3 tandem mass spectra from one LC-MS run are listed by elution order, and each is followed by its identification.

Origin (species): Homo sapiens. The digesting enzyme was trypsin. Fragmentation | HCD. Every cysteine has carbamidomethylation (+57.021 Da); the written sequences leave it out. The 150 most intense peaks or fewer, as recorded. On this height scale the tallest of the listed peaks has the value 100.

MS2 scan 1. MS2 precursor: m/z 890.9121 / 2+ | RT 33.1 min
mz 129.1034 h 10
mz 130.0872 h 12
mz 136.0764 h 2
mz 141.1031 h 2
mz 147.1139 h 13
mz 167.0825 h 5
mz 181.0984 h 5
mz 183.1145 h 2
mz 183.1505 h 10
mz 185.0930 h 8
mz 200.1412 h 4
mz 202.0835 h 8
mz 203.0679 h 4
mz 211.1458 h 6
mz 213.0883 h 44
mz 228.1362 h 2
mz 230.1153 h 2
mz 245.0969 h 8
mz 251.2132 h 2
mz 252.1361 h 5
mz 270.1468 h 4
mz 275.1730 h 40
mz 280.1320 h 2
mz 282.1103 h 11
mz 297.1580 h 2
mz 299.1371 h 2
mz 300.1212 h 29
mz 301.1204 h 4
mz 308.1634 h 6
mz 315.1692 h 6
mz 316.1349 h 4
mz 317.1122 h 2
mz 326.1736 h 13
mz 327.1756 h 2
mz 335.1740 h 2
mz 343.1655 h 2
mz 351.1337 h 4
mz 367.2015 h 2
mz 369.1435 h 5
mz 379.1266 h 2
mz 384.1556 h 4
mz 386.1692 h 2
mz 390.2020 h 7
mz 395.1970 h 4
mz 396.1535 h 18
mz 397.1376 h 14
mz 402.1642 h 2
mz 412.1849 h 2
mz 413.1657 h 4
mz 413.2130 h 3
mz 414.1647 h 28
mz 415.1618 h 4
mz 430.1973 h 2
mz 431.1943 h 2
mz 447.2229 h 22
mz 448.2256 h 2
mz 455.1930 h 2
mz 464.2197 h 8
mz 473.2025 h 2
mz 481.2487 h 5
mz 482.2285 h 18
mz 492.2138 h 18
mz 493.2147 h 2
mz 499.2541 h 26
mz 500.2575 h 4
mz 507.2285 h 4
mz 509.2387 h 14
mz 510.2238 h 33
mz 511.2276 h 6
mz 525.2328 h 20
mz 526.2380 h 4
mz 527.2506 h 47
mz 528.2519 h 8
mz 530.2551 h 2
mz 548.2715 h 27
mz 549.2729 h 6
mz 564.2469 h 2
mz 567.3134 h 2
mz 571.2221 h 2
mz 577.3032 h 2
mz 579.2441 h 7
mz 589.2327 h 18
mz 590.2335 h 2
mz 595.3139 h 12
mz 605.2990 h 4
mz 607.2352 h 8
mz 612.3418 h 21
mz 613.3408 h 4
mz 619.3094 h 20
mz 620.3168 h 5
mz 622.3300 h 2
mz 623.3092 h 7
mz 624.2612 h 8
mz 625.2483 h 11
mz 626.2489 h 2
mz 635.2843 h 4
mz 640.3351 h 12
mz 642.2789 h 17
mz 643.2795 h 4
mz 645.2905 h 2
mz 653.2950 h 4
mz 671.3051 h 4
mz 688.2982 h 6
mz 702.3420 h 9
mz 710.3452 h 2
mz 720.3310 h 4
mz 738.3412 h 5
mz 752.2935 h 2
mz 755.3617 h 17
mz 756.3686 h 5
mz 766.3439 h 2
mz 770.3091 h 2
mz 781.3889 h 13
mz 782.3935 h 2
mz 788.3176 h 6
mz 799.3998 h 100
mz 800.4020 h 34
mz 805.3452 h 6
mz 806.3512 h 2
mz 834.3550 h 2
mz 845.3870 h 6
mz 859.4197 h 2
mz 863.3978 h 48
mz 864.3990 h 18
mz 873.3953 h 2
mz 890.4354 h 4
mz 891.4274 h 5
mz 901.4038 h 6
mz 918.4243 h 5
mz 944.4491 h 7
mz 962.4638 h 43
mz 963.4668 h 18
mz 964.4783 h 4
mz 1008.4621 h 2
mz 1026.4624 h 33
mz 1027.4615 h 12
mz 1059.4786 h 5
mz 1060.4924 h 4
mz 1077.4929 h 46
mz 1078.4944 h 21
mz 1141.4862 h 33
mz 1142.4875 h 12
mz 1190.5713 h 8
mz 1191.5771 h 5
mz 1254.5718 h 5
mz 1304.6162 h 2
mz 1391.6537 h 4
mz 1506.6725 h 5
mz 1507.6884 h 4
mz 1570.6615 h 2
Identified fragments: y1+ (147.1139) | y3+ (275.1730) | y4+ (390.2020) | y5+ (447.2229) | y6+ (548.2715) | y7+ (619.3094) | y8+ (766.3439) | y9+ (863.3978) | y10+ (1026.4624) | y11+ (1141.4862) | y12+ (1254.5718) | b2+ (211.1458) | b3+ (326.1736) | b5+ (527.2506) | b6+ (640.3351) | b7+ (755.3617) | b8+ (918.4243) | y1-H2O+ (129.1034) | y1-NH3+ (130.0872) | y2-H2O+ (200.1412) | y5-NH3+ (430.1973) | y6-H2O+ (530.2551) | y8-CH4SO+ (702.3420) | y9-CH4SO+ (799.3998) | y9-H2O+ (845.3870) | y10-CH4SO+ (962.4638) | y10-H2O+ (1008.4621) | y11-CH4SO+ (1077.4929) | y12-CH4SO+ (1190.5713) | y13-CH4SO+ (1304.6162) | y14-CH4SO+ (1391.6537) | y15-CH4SO+ (1506.6725) | b3-H2O+ (308.1634) | b4-H2O+ (395.1970) | b5-H2O+ (509.2387) | b5-NH3+ (510.2238) | b6-H2O+ (622.3300) | b6-NH3+ (623.3092) | b7-NH3+ (738.3412) | b8-NH3+ (901.4038) | a2+ (183.1505) | a5+ (499.2541) | a6+ (612.3418) | a8+ (890.4354) | int ATG (230.1153) | int PDS-H2O (282.1103) | int SNI-H2O (297.1580) | int PDS (300.1212) | int SNI (315.1692) | int PM[+15.9949]A (316.1349) | int DSN (317.1122) | int NID (343.1655) | int PDSN (414.1647) | int PM[+15.9949]ATGD (589.2327) | int PDSNID (642.2789) | imm Y (136.0764) | b3+ isotope (327.1756) | y5+ isotope (448.2256) | a5+ isotope (500.2575) | b5-NH3+ isotope (511.2276) | b5+ isotope (528.2519) | y6+ isotope (549.2729) | int PM[+15.9949]ATGD isotope (590.2335) | a6+ isotope (613.3408) | y7+ isotope (620.3168) | int PDSNID isotope (643.2795) | b7+ isotope (756.3686) | y9-CH4SO+ isotope (800.4020) | y9+ isotope (864.3990) | y10-CH4SO+ isotope (963.4668) | y10-CH4SO+ 2nd isotope (964.4783) | y10+ isotope (1027.4615) | y11-CH4SO+ isotope (1078.4944) | y11+ isotope (1142.4875) | y12-CH4SO+ isotope (1191.5771) | y15-CH4SO+ isotope (1507.6884)
Assignment: LPDSNIDYPM[+15.9949]ATGDGAK
Match confidence: secure, 99%

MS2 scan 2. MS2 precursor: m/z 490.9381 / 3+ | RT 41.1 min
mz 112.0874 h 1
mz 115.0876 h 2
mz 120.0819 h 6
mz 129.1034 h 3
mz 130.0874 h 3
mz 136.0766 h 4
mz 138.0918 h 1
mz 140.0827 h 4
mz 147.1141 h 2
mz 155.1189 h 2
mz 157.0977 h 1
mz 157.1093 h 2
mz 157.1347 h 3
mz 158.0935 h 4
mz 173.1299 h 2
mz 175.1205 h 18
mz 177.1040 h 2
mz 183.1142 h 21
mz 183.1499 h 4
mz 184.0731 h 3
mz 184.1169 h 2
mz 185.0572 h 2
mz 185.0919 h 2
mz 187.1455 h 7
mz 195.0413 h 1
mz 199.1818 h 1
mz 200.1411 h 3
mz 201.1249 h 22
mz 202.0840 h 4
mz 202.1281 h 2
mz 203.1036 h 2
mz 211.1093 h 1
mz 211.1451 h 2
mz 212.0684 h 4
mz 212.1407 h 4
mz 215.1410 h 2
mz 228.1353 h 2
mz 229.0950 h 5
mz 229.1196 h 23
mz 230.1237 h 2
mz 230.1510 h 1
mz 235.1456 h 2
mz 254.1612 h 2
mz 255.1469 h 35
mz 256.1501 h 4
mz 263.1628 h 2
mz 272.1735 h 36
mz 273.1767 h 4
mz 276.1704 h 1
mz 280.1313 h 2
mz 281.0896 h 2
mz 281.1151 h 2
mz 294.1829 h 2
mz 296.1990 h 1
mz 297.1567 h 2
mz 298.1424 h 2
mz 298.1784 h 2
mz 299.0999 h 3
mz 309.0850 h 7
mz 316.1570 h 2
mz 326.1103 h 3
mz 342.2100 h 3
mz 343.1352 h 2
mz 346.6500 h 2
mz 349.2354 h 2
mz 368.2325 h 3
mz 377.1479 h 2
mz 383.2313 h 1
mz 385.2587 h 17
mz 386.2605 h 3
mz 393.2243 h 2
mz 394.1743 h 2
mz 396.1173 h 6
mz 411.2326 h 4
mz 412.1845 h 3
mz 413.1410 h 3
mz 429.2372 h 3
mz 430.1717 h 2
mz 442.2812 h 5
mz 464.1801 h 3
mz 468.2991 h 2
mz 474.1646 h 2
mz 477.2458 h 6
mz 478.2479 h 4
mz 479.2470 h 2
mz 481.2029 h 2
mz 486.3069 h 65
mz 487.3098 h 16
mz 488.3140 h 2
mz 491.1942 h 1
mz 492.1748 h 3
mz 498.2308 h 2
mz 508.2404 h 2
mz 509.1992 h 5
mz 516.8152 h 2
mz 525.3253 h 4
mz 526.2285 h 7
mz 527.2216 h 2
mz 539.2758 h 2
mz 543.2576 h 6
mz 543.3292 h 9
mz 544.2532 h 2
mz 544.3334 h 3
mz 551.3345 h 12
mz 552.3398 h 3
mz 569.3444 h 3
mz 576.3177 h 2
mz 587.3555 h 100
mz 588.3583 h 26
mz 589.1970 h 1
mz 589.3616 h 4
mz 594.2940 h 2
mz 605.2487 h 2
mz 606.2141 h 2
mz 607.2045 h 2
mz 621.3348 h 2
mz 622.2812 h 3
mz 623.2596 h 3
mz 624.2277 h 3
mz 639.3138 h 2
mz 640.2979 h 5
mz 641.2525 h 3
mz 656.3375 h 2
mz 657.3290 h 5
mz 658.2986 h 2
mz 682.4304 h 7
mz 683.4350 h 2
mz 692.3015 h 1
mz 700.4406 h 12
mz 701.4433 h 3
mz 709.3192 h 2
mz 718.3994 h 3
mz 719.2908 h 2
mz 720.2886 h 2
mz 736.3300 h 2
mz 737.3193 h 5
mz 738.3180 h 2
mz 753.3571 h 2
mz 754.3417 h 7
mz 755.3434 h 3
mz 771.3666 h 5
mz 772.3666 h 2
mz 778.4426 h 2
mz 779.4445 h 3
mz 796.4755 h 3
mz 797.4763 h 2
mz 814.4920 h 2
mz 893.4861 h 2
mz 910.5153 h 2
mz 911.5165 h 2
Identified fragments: y1+ (175.1205) | y2+ (272.1735) | y3+ (385.2587) | y4+ (486.3069) | y5+ (587.3555) | y5++ (294.1829) | y6+ (700.4406) | y7+ (814.4920) | b2+ (229.1196) | b4+ (429.2372) | b6+ (657.3290) | b7+ (771.3666) | y1-H2O+ (157.1093) | y1-NH3+ (158.0935) | y2-H2O+ (254.1612) | y2-NH3+ (255.1469) | y3-NH3+ (368.2325) | y4-H2O+ (468.2991) | y4-NH3++ (235.1456) | y5-H2O+ (569.3444) | y6-H2O+ (682.4304) | y6-NH3++ (342.2100) | y7-H2O+ (796.4755) | y8-H2O+ (910.5153) | b2-H2O+ (211.1093) | b6-H2O+ (639.3138) | b6-NH3+ (640.2979) | b7-H2O+ (753.3571) | b7-NH3+ (754.3417) | a2+ (201.1249) | int LP-CO (183.1499) | int SN-H2O (184.0731) | int TT-H2O (185.0919) | int LT-CO (187.1455) | int NL-CO (200.1411) | int SN (202.0840) | int TT (203.1036) | int LP (211.1451) | int LT (215.1410) | int NL (228.1353) | int NN (229.0950) | int SNNN (430.1717) | imm R-NH3 (112.0874) | a2+ isotope (202.1281) | b2+ isotope (230.1237) | y2-NH3+ isotope (256.1501) | y2+ isotope (273.1767) | y3+ isotope (386.2605) | y4+ isotope (487.3098) | y4+ 2nd isotope (488.3140) | y5+ isotope (588.3583) | y5+ 2nd isotope (589.3616) | y6-H2O+ isotope (683.4350) | y6+ isotope (701.4433) | b7-NH3+ isotope (755.3434) | b7+ isotope (772.3666) | y7-H2O+ isotope (797.4763) | y8-H2O+ isotope (911.5165)
Assignment: LDLSNNNLTTLPR
Match confidence: secure, 99%

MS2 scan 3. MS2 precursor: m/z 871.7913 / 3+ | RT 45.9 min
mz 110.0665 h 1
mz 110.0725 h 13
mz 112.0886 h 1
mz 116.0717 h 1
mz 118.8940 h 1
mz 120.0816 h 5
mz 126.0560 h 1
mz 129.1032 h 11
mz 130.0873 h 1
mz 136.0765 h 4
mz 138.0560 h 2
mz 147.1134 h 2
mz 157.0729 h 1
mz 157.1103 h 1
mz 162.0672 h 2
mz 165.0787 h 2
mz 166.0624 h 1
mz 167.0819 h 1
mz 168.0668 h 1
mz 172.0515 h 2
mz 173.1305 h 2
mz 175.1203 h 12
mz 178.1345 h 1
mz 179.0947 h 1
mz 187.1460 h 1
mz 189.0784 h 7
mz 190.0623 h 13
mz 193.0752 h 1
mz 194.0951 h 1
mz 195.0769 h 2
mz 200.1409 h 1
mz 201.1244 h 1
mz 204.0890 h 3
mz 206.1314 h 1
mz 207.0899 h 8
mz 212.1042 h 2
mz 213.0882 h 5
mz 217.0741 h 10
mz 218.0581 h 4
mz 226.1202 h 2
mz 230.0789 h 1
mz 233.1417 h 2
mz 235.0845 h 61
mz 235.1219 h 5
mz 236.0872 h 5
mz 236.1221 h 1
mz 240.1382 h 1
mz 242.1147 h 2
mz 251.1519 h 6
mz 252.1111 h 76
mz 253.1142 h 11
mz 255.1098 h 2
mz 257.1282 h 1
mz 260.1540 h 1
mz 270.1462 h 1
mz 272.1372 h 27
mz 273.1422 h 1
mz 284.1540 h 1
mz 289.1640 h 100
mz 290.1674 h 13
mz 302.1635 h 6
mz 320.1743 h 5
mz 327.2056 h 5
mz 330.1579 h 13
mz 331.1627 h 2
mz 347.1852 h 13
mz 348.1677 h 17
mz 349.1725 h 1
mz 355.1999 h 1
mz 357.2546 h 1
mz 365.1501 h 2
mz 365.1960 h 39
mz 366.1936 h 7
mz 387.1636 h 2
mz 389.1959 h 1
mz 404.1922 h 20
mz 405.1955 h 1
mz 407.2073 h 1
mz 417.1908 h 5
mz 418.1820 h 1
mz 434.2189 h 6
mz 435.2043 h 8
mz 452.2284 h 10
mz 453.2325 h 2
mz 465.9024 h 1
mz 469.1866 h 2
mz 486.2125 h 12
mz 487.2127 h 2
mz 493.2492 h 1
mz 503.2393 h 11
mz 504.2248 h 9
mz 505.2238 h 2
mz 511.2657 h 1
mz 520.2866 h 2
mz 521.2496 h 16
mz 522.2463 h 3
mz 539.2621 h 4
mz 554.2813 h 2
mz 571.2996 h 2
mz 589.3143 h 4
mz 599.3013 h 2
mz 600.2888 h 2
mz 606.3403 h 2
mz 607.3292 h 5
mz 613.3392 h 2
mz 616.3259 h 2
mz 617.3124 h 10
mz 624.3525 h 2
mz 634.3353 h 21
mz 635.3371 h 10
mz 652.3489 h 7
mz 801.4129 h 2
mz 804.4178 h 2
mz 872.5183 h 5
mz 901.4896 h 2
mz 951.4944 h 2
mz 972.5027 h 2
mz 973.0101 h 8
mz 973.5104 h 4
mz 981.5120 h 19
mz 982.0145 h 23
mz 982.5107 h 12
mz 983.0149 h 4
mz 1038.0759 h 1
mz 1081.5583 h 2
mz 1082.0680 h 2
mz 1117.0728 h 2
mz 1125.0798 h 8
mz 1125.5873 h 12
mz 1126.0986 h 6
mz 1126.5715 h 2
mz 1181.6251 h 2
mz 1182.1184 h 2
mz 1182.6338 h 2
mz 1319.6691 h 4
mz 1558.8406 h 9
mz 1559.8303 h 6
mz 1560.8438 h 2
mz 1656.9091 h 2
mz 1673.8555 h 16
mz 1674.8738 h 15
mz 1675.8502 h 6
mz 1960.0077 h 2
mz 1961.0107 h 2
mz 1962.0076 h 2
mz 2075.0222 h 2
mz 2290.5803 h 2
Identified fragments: y1+ (175.1203) | y2+ (289.1640) | y3+ (404.1922) | y7+ (901.4896) | y13++ (804.4178) | y17++ (981.5120) | y20++ (1125.0798) | y21++ (1181.6251) | b2+ (252.1111) | b3+ (365.1960) | b4+ (452.2284) | b5+ (539.2621) | b6+ (652.3489) | y1-H2O+ (157.1103) | y2-NH3+ (272.1372) | y3-NH3+ (387.1636) | y17-H2O++ (972.5027) | b2-NH3+ (235.0845) | b3-H2O+ (347.1852) | b3-NH3+ (348.1677) | b4-H2O+ (434.2189) | b4-NH3+ (435.2043) | b5-H2O+ (521.2496) | b6-H2O+ (634.3353) | a5+ (511.2657) | a6+ (624.3525) | int LS-CO (173.1305) | int LS (201.1244) | int DN (230.0789) | int PH (235.1219) | int PSG (242.1147) | int HL (251.1519) | int IPSG (355.1999) | int PSGLPH (589.3143) | imm H (110.0725) | imm R-NH3 (112.0886) | b2-NH3+ isotope (236.0872) | b2+ isotope (253.1142) | y2-NH3+ isotope (273.1422) | y2+ isotope (290.1674) | b3-NH3+ isotope (349.1725) | y3+ isotope (405.1955) | b4+ isotope (453.2325) | b6-H2O+ isotope (635.3371) | y17++ isotope (982.0145) | y17++ 2nd isotope (982.5107) | y17++ 3rd isotope (983.0149) | y20++ isotope (1125.5873) | y20++ 2nd isotope (1126.0986) | y21++ isotope (1182.1184)
Assignment: NHLSSIPSGLPHTLEELRLDDNR
Match confidence: probable, 90%